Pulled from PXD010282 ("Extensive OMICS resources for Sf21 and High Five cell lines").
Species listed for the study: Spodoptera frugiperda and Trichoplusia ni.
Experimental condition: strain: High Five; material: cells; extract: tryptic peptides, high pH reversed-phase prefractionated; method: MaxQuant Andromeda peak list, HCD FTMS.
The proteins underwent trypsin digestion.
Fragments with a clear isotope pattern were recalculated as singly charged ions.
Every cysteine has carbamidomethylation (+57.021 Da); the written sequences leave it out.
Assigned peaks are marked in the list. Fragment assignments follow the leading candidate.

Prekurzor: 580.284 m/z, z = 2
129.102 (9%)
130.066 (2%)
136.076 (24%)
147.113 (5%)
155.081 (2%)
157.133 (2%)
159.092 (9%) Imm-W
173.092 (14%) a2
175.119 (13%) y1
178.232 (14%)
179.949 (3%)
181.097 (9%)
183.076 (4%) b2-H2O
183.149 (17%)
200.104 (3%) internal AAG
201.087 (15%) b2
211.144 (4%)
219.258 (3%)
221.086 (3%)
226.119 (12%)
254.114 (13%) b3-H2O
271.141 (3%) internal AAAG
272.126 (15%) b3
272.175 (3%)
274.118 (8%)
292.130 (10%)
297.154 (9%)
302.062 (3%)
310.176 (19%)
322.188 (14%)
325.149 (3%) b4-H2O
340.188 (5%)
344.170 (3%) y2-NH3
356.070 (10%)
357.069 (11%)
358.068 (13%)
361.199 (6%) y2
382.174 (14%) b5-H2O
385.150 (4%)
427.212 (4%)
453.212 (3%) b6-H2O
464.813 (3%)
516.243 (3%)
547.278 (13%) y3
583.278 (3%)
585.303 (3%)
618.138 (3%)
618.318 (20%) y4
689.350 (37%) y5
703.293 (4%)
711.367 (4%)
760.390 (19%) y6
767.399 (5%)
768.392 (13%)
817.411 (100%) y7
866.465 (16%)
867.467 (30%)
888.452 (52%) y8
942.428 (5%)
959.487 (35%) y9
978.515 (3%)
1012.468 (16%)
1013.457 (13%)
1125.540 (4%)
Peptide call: EAAAGAAAWWR [99%]
Molecular formula: C53H74N16O14; Calculated monoisotopic mass: 1158.5570 Da; Share of listed intensity explained: 53%; Bonds covered: 9 of 10; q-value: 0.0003; Precursor neutral mass: 1158.553 Da